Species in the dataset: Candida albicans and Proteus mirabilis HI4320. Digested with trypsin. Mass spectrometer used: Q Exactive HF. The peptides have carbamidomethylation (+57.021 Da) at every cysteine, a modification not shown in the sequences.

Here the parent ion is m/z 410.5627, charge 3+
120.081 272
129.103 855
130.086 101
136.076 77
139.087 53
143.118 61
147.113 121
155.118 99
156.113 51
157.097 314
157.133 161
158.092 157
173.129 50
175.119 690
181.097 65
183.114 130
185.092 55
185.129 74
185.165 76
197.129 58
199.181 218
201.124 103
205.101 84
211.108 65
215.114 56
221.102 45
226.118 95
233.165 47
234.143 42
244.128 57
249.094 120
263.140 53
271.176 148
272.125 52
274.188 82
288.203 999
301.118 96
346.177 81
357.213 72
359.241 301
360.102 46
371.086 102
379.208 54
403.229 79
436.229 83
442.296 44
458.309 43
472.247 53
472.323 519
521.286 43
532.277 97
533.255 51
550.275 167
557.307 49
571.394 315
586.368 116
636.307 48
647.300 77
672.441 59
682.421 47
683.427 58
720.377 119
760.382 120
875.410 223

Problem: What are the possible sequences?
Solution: IIKDLDEDIR
Probability correct: 99%

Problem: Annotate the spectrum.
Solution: 175.12: y1 +R; 288.20: y2 +I; 403.23: y3 +D; 532.28: y4 +E; 647.30: y5 +D; 760.38: y6 +L; 875.41: y7 +D; 158.09: y1-NH3; 271.18: y2-NH3; 199.18: a2; 357.21: internal-IKD; 360.10: internal-DED
Looks chimeric with: VGINGFGR [z=2] - 157.10: b2; 379.21: y3; 436.23: y4; 550.28: y5; 720.38: y7